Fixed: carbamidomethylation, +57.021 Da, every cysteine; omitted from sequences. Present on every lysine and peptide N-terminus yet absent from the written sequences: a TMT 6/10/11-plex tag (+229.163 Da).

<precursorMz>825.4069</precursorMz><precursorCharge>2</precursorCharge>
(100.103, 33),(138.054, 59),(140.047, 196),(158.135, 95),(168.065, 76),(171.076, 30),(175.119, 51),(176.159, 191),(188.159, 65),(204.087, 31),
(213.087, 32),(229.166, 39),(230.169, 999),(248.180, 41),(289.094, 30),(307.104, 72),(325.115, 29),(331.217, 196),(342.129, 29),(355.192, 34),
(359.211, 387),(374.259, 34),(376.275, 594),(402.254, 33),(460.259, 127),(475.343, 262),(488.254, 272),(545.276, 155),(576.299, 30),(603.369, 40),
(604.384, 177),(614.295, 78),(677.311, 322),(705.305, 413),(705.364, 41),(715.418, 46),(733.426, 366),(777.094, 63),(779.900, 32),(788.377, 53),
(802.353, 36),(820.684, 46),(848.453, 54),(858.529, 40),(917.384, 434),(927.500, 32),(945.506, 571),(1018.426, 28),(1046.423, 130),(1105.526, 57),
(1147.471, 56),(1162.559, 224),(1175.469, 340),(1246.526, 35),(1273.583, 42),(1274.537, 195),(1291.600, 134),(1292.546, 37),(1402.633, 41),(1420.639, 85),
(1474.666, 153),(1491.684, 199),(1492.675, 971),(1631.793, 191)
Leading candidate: EEGCPDEEVK (very high, 99%)
Theoretical neutral mass: 1648.8020 Da | Mass error: -1.7 ppm | Protein's organism: Nematostella vectensis
Interpreted peaks:
  213.087 int(PD)
  230.169 cleaved tag
  331.217 a1
  342.129 int(PDE)
  359.211 b1
  376.275 y1
  460.259 a2
  475.343 y2
  488.254 b2
  545.276 b3
  604.384 y3
  677.311 a4
  705.305 b4
  715.418 y4-H2O
  733.426 y4
  802.353 b5
  848.453 y5
  917.384 b6
  927.500 y6-H2O
  945.506 y6
  1018.426 a7
  1046.423 b7
  1105.526 y7
  1147.471 a8
  1162.559 y8
  1175.469 b8
  1273.583 y9-H2O
  1274.537 b9
  1291.600 y9

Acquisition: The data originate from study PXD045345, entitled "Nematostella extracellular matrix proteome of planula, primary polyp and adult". The sample derives from Nematostella vectensis. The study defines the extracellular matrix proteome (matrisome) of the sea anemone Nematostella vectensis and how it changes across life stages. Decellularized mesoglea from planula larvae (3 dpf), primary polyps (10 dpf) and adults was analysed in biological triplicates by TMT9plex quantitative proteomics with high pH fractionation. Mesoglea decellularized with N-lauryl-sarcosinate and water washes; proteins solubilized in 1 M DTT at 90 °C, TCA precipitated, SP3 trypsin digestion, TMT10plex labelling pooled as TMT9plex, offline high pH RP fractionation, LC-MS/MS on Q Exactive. Experimental condition: material: decellularized mesoglea (extracellular matrix). Protein cleavage by trypsin. For these measurements the instrument was Q Exactive.